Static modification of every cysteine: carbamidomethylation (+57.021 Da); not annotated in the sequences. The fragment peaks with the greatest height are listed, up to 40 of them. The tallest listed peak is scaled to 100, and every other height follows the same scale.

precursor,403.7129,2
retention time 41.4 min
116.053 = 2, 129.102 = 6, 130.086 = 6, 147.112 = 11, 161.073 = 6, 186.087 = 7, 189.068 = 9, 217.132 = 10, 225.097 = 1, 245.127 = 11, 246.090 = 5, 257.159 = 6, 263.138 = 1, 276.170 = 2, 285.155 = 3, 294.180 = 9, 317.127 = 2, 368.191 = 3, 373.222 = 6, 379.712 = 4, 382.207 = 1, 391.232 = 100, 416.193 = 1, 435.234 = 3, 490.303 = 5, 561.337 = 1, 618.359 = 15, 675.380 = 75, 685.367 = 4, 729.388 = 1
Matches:
- MGGAVPFK: 99%
Molecular formula: C37H59N9O9S | Precursor mass error: -5.4 ppm | Explained intensity: 91% | Protein's organism: Homo sapiens
Peak labels:
y1-H2O	129.102
y1-NH3	130.086
y1	147.112
a2	161.073
int. GGA	186.087
b2	189.068
int. PF-CO	217.132
int. PF	245.127
b3	246.090
y2-H2O	276.170
int. GGAV	285.155
y2	294.180
b4	317.127
y3-H2O	373.222
y3	391.232
b5	416.193
y4	490.303
y5	561.337
y6	618.359
y7	675.380

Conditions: The sample was sourced from Homo sapiens. Peptides were fragmented with HCD.